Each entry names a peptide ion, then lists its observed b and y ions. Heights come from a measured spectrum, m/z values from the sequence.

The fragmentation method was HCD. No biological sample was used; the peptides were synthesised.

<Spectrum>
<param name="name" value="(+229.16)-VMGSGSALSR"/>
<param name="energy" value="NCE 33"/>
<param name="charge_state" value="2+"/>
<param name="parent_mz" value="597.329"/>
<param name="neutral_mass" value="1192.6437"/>
<m_z>175.119 329.239 460.279 517.301 590.326 604.333 661.354 734.379 748.386 819.423 865.420 932.507 1019.539</m_z>
<relInt>44.0 50.0 18.0 4.0 10.0 3.0 5.0 32.0 23.0 53.0 100.0 30.0 23.0</relInt>
<assignment>"y1" "b1" "b2" "b3" "y6" "b4" "b5" "y8" "b6" "b7" "y9" "b8" "b9"</assignment>
</Spectrum>

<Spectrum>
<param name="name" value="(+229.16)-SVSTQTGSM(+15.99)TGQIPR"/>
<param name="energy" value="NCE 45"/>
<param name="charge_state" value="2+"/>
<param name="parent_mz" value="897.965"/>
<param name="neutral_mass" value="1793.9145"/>
<m_z>175.119 272.172 317.202 385.256 416.271 503.303 513.314 570.336 604.350 671.383 732.409 833.457 890.478 977.510</m_z>
<relInt>31.0 57.0 100.0 9.0 46.0 43.0 4.0 69.0 31.0 18.0 33.0 13.0 13.0 13.0</relInt>
<assignment>"y1" "y2" "b1" "y3" "b2" "b3" "y4" "y5" "b4" "y6" "b5" "b6" "b7" "b8"</assignment>
</Spectrum>

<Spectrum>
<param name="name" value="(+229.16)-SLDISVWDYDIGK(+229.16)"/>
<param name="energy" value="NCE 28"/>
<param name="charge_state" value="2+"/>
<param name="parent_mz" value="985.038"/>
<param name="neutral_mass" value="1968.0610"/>
<m_z>317.202 376.276 430.286 433.297 545.313 546.381 658.397 661.408 745.429 824.472 844.498 939.498 1125.578 1145.604 1311.678 1423.694 1424.762 1539.789</m_z>
<relInt>11.0 14.0 20.0 29.0 100.0 58.0 29.0 12.0 26.0 58.0 41.0 18.0 39.0 28.0 18.0 28.0 53.0 13.0</relInt>
<assignment>"b1" "y1" "b2" "y2" "b3" "y3" "b4" "y4" "b5" "y5" "b6" "y6" "y7" "b8" "y9" "b10" "y10" "y11"</assignment>
</Spectrum>